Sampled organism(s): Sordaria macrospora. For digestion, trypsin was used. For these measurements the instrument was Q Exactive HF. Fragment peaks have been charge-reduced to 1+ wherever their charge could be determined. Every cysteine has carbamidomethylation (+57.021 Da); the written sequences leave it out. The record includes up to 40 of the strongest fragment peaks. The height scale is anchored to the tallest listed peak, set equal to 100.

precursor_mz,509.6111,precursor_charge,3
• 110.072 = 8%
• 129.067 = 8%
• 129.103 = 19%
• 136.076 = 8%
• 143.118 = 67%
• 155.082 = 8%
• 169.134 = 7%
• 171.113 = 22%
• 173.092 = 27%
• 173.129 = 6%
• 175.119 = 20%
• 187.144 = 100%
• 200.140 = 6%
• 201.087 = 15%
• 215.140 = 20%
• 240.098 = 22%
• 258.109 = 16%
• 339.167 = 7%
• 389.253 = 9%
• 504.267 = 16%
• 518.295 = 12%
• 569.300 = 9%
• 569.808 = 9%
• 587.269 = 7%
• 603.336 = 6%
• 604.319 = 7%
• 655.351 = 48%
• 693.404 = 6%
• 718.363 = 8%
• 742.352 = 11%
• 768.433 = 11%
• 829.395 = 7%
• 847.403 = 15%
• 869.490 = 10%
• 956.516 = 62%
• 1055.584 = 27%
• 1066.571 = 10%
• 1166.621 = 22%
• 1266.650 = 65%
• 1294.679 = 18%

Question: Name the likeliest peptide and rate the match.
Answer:
- TLEQVSTLHETIR, 99%

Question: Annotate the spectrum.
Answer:
imm(H)	110.072
y1	175.119
a2	187.144
b2	215.140
int EQ-18	240.098
int EQ	258.109
y3	389.253
y4	518.295
y5	655.351
y6	768.433
y7	869.490
y8	956.516
y9	1055.584
y10-17	1166.621
y11-18	1294.679